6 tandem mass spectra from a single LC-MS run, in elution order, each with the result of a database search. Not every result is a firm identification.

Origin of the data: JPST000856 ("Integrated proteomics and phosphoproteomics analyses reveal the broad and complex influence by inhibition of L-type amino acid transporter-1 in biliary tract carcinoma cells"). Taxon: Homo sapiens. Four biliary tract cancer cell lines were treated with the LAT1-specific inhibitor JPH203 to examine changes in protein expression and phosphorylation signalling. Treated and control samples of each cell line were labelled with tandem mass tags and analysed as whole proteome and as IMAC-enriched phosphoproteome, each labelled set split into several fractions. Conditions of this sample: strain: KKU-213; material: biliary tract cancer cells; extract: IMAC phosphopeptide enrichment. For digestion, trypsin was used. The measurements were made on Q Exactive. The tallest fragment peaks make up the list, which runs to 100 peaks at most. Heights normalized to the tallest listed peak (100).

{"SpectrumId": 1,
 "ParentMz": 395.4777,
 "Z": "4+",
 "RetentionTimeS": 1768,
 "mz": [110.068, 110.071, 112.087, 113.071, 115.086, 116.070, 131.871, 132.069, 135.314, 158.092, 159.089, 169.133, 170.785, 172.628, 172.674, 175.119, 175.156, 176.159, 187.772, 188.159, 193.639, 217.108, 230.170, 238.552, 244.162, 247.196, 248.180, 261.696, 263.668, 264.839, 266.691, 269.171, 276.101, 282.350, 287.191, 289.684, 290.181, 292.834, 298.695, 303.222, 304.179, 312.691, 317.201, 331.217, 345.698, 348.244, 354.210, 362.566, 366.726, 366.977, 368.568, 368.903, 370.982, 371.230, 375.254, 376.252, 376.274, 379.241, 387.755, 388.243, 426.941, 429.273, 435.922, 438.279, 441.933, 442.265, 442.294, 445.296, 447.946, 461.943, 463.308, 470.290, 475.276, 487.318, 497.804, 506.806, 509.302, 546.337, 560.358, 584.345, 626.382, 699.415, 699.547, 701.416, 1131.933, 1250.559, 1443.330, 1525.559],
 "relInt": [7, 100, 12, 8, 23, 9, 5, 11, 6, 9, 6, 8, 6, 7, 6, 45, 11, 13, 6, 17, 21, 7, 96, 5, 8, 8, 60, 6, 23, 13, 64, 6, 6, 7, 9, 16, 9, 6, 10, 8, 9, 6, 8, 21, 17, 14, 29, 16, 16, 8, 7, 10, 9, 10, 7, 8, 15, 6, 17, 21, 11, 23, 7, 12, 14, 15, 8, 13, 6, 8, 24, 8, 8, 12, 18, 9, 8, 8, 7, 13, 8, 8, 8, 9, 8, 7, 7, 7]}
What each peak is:
- 175.119: y1 +R
- 266.691: y2^2 +K[TMT6plex]
- 387.755: y4^2 +LE
- 331.217: b1 +[TMT6plex]-T
- 487.318: b2 +R
- 244.162: b2^2
- 312.691: b3^2 +H
- 158.092: y1-NH3
- 379.241: y4-NH3^2
- 429.273: y5-H3PO4^2
- 497.804: y6-H3PO4^2
- 470.290: b2-NH3
- 304.179: b3-NH3^2
- 354.210: b4-H3PO4^2
- 475.276: b6-H3PO4^2
- 303.222: a1
- 370.982: precursor-H3PO4^4
- 110.071: immonium H
- 112.087: immonium R-NH3
- 230.170: whole tag
- 371.230: precursor-H3PO4^4 isotope
Hits:
  [TMT6plex]-TRHT[Phospho]LEK[TMT6plex]R: 0.99
Residues whose order the peaks leave open: L5-E6

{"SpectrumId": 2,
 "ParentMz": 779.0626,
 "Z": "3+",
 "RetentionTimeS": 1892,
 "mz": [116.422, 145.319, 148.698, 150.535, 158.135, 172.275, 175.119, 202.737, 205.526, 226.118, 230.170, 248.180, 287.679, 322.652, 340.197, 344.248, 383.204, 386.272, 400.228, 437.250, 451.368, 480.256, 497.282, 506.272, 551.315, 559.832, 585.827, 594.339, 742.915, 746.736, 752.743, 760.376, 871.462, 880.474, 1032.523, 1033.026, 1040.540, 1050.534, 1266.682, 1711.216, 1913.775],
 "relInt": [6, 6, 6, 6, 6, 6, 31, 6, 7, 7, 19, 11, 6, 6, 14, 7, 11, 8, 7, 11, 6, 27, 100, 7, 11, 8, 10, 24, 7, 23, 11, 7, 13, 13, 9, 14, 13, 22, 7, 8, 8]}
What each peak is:
- 175.119: y1 +R
- 400.228: y3 +PQ
- 497.282: y4 +P
- 1050.534: y9
- 386.272: b1 +[TMT6plex]-R
- 559.832: b5^2
- 383.204: y3-NH3
- 480.256: y4-NH3
- 1032.523: y9-H2O
- 551.315: b5-NH3^2
- 594.339: b6-H3PO4^2
- 226.118: internal-PQ
- 230.170: whole tag
Hits:
  [TMT6plex]-RSC[Carbamidomethyl]QK[TMT6plex]S[Phospho]PAQQEPPQR: 0.90
Residues whose order the peaks leave open: S2-K5, P7-E11, P13-Q14

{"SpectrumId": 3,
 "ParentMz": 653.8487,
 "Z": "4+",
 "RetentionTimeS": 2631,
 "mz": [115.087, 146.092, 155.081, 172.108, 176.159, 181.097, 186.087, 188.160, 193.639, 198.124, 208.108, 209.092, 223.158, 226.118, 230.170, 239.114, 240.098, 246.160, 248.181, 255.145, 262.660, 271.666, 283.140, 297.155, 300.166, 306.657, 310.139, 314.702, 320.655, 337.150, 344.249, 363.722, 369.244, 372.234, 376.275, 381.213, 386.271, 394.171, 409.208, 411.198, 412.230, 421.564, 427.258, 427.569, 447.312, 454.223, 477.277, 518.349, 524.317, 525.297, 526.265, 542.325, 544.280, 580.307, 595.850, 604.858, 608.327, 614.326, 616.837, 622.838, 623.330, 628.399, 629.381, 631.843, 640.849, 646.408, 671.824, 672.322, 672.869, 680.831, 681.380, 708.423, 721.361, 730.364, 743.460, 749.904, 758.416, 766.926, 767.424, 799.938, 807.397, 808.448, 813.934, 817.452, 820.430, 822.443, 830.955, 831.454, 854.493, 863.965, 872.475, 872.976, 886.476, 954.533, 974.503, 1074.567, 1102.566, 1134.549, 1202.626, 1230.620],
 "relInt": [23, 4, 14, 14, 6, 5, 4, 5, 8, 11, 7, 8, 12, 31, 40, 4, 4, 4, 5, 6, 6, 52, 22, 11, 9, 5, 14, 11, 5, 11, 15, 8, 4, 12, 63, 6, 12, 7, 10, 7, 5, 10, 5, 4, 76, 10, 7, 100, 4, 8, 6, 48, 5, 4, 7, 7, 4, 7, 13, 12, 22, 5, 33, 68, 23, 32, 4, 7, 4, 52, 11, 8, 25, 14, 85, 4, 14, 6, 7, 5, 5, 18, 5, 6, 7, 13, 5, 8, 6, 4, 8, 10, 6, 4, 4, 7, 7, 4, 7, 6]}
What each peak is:
- 376.275: y1 +K[TMT6plex]
- 447.312: y2 +A
- 518.349: y3 +A
- 646.408: y4 +Q
- 743.460: y5 +P
- 372.234: y5^2
- 386.271: b1 +[TMT6plex]-R
- 193.639: b1^2
- 320.655: b3^2 +SS[Phospho]
- 526.265: b7^2
- 680.831: b10^2 +PPD
- 454.223: b10^3
- 730.364: b11^2 +V
- 807.397: b13^2 +PG
- 628.399: y4-H2O
- 629.381: y4-NH3
- 363.722: y5-NH3^2
- 854.493: y6-NH3
- 542.325: b3-H3PO4
- 271.666: b3-H3PO4^2
- 477.277: b7-H3PO4^2
- 631.843: b10-H3PO4^2
- 671.824: b10-H2O^2
- 672.322: b10-NH3^2
- 681.380: b11-H3PO4^2
- 721.361: b11-H2O^2
- 758.416: b13-H3PO4^2
- 822.443: b14-H3PO4^2
- 886.476: b15-H3PO4^2
- 155.081: internal-PG
- 186.087: internal-GQ
- 198.124: internal-QP-CO
- 226.118: internal-QP
- 283.140: internal-PGQ
- 297.155: internal-PQA
- 310.139: internal-PPD
- 409.208: internal-PPDV
- 411.198: internal-PGQQ
- 412.230: internal-PSAR
- 230.170: whole tag
Hits:
  [TMT6plex]-RSS[Phospho]PSARPPDVPGQQPQAAK[TMT6plex]: 0.85
  [TMT6plex]-RS[Phospho]SPSARPPDVPGQQPQAAK[TMT6plex]: 0.10
The peaks do not settle the modification site.
Residues whose order the peaks leave open: S2-S3, P4-R7, P8-D10, P12-G13

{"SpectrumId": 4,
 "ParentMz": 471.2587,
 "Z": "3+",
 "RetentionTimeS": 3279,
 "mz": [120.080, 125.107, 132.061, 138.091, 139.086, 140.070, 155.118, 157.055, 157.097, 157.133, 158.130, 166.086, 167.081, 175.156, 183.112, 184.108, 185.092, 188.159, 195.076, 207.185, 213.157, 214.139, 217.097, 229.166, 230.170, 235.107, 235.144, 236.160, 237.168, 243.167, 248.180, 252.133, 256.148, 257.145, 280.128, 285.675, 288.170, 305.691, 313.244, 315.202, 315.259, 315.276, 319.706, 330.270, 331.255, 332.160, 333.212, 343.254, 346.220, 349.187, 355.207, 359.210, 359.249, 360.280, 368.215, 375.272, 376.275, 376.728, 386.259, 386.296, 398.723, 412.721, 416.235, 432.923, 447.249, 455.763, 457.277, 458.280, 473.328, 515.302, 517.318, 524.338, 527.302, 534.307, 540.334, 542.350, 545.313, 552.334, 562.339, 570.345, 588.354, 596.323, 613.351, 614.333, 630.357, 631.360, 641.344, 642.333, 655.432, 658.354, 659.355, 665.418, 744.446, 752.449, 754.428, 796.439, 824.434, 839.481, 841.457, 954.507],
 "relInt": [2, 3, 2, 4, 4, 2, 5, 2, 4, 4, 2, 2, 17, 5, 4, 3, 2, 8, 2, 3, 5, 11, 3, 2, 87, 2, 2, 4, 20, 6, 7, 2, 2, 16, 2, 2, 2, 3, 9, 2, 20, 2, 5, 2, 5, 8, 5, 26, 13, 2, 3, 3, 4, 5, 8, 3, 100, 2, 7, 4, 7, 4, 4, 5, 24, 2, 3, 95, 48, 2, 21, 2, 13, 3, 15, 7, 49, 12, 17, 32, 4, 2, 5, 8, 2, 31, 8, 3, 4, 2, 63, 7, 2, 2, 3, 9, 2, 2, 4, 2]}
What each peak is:
- 376.275: y1 +K[TMT6plex]
- 473.328: y2 +P
- 237.168: y2^2
- 343.254: b1 +[TMT6plex]-I
- 458.280: b2 +D
- 545.313: b3 +S
- 659.355: b4 +N
- 359.249: y1-NH3
- 542.350: y3-H3PO4
- 655.432: y4-H3PO4
- 527.302: b3-H2O
- 641.344: b4-H2O
- 642.333: b4-NH3
- 754.428: b5-H2O
- 841.457: b6-H3PO4
- 315.259: a1
- 517.318: a3
- 631.360: a4
- 230.170: whole tag
Hits:
  [TMT6plex]-IDSNIS[Phospho]PK[TMT6plex]: 0.99
Residues whose order the peaks leave open: I5-S6

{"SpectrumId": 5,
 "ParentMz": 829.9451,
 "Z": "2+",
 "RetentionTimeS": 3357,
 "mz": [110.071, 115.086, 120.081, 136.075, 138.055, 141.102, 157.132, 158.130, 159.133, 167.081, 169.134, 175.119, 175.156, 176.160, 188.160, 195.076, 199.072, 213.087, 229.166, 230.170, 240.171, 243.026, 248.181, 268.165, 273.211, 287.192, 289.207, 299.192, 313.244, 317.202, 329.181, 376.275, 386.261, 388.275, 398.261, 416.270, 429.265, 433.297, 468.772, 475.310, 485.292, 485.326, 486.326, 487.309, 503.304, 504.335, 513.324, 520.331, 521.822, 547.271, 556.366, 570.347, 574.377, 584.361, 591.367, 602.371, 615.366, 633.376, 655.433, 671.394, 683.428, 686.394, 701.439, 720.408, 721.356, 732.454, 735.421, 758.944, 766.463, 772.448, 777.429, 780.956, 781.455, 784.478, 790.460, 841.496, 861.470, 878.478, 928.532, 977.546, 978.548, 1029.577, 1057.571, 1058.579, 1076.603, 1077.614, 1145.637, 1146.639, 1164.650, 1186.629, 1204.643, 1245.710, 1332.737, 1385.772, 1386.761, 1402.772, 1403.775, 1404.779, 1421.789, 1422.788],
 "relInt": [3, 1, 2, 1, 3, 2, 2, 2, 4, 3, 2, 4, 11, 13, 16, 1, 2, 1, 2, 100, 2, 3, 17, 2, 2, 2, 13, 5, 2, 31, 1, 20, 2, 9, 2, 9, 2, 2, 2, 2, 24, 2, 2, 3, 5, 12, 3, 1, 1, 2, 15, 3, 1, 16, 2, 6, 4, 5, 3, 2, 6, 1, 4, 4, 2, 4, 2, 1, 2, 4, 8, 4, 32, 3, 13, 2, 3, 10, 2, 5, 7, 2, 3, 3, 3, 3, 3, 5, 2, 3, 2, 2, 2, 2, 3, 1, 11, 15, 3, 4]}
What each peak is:
- 376.275: y1 +K[TMT6plex]
- 504.335: y2 +Q
- 633.376: y3 +E
- 720.408: y4 +S
- 777.429: y5 +G
- 878.478: y6 +T
- 977.546: y7 +V
- 317.202: b1 +[TMT6plex]-S
- 416.270: b2 +V
- 486.326: y2-H2O
- 487.309: y2-NH3
- 615.366: y3-H2O
- 1145.637: y9-H3PO4
- 398.261: b2-H2O
- 485.292: b3-H3PO4
- 584.361: b4-H3PO4
- 683.428: b5-H3PO4
- 784.478: b6-H3PO4
- 841.496: b7-H3PO4
- 928.532: b8-H3PO4
- 1057.571: b9-H3PO4
- 289.207: a1
- 388.275: a2
- 780.956: precursor-H3PO4^2
- 230.170: whole tag
- 1058.579: b9-H3PO4 isotope
Hits:
  [TMT6plex]-SVS[Phospho]VVTGSEQK[TMT6plex]: 0.98
Residues whose order the peaks leave open: S3-V4

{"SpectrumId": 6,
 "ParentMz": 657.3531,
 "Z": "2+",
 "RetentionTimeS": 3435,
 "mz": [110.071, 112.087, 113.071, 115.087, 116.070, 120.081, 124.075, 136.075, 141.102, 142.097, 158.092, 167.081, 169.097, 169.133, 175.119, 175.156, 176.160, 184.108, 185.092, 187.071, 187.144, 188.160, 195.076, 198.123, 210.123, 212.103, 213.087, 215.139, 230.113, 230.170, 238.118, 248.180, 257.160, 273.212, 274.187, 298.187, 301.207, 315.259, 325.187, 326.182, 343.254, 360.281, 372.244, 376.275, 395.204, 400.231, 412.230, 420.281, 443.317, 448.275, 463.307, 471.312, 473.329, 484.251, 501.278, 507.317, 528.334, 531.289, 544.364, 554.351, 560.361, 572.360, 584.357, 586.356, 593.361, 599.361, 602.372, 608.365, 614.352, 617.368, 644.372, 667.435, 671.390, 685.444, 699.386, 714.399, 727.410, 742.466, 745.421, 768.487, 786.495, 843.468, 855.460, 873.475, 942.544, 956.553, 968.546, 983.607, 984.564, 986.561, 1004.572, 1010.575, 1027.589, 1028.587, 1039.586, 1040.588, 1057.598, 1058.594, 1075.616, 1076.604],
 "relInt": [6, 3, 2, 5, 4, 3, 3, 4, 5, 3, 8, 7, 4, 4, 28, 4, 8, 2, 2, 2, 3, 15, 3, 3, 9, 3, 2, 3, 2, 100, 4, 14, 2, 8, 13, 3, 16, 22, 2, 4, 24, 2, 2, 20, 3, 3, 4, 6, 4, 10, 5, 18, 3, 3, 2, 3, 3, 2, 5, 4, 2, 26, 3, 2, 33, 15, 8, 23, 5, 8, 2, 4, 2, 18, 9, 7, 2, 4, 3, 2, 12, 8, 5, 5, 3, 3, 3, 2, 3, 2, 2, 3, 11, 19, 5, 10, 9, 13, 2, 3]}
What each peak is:
- 175.119: y1 +R
- 274.187: y2 +V
- 343.254: b1 +[TMT6plex]-I
- 471.312: b2 +Q
- 572.360: b3 +T
- 685.444: b4 +L
- 786.495: b5 +T
- 158.092: y1-NH3
- 257.160: y2-NH3
- 531.289: y5-H3PO4
- 644.372: y6-H3PO4
- 745.421: y7-H3PO4
- 873.475: y8-H3PO4
- 554.351: b3-H2O
- 667.435: b4-H2O
- 768.487: b5-H2O
- 942.544: b7-H3PO4
- 315.259: a1
- 443.317: a2
- 544.364: a3
- 608.365: precursor-H3PO4^2
- 112.087: immonium R-NH3
- 230.170: whole tag
Hits:
  [TMT6plex]-IQTLTSS[Phospho]VR: 0.70
  [TMT6plex]-IQTLTS[Phospho]SVR: 0.25
The peaks do not settle the modification site.